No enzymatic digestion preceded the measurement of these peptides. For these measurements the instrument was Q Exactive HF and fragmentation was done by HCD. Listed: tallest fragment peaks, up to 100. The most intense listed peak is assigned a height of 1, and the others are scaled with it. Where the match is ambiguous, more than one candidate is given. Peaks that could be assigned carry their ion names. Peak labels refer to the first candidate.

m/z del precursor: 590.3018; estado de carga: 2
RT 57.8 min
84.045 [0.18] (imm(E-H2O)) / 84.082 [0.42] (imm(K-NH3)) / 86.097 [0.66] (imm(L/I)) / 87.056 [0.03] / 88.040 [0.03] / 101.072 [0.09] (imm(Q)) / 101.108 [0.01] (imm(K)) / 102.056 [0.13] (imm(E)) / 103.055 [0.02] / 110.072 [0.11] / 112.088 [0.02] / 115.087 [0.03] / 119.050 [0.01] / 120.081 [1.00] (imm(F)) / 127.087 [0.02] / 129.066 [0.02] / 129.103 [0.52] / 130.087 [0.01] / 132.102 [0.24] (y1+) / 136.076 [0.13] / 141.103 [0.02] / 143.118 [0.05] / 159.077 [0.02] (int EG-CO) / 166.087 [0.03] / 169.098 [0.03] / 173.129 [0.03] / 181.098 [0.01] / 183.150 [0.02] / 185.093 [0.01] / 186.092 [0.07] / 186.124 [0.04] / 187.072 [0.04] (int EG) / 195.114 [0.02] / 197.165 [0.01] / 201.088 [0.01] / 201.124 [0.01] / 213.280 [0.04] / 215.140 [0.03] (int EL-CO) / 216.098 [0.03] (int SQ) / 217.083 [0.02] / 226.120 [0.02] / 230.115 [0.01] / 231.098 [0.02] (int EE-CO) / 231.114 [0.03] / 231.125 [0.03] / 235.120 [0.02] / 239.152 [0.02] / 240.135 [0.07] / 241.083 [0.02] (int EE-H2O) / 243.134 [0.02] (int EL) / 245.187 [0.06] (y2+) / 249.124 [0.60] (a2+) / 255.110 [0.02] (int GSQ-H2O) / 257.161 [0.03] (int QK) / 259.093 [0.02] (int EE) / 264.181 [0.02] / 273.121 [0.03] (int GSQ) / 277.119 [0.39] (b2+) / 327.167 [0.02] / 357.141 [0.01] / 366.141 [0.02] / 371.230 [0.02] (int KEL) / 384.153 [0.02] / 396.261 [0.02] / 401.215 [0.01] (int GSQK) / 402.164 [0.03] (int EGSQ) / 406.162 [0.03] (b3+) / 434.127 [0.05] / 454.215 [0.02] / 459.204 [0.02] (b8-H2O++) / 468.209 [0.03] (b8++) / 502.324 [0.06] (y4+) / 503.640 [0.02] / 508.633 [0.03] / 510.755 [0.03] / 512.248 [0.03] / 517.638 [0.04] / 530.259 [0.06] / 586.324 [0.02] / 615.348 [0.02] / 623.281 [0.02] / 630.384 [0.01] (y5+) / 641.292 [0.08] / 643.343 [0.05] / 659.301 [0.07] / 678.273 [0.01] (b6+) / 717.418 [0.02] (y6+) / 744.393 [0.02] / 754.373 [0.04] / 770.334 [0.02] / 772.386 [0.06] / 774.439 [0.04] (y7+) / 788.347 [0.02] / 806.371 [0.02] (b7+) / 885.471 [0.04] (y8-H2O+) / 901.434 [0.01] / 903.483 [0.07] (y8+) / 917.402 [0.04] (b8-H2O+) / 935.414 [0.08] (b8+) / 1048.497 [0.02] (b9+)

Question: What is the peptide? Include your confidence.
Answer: FEEGSQKELL (near certain, 99%)

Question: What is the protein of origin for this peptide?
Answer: VPS35 endosomal protein-sorting factor-like (VPS35L, Q7Z3J2), residues 168 to 177.

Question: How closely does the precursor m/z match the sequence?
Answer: Since the calculated m/z is 590.2982, the error works out to +6.0 ppm.